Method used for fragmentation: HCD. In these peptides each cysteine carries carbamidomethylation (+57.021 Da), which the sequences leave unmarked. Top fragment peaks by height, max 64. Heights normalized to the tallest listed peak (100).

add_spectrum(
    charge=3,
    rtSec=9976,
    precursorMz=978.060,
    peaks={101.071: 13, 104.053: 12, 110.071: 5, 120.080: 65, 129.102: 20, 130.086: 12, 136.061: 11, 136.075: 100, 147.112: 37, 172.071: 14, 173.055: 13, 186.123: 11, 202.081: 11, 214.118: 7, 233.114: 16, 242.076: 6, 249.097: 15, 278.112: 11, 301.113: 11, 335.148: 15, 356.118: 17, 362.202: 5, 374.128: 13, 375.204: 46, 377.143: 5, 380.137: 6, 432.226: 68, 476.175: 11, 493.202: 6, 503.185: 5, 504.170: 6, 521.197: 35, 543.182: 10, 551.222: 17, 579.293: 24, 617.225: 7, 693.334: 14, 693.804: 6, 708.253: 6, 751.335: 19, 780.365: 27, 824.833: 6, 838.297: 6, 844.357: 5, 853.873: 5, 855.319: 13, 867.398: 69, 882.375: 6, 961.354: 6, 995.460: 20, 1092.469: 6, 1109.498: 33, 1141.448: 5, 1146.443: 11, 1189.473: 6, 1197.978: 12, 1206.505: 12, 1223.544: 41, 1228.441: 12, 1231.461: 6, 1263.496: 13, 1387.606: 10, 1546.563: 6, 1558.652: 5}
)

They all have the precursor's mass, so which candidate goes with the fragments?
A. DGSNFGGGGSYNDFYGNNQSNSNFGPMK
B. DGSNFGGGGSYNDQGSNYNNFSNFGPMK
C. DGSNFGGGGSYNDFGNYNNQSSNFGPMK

Choice C (DGSNFGGGGSYNDFGNYNNQSSNFGPMK). The counts of b and y ions that match are 14 for A, 12 for B and 17 for C.

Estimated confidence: high, 99%
Fragment assignments: 136.08 imm. Y, 867.40 y8+, 432.23 y4+, 120.08 imm. F, 375.20 y3+, 1223.54 y11+, 147.11 y1+, 521.20 b5+, 1109.50 y10+, 780.37 y7+, 579.29 y5+, 129.10 y1-H2O+, 995.46 y9+, 356.12 b4-H2O+, 693.33 y6+, 172.07 internal GN, 374.13 b4+, 101.07 imm. Q, 173.06 b2+, 104.05 imm. M, 130.09 y1-NH3+, 1228.44 b13+, 1206.51 y23++, 1197.98 y23-NH3++, 278.11 internal YN, 202.08 internal SN, 617.23 b7-H2O+, 693.80 y12++, 242.08 b3-H2O+, 1546.56 b16+, 493.20 a5+, 504.17 b5-NH3+, 377.14 internal NDF, 503.19 b5-H2O+, 844.36 y15-NH3++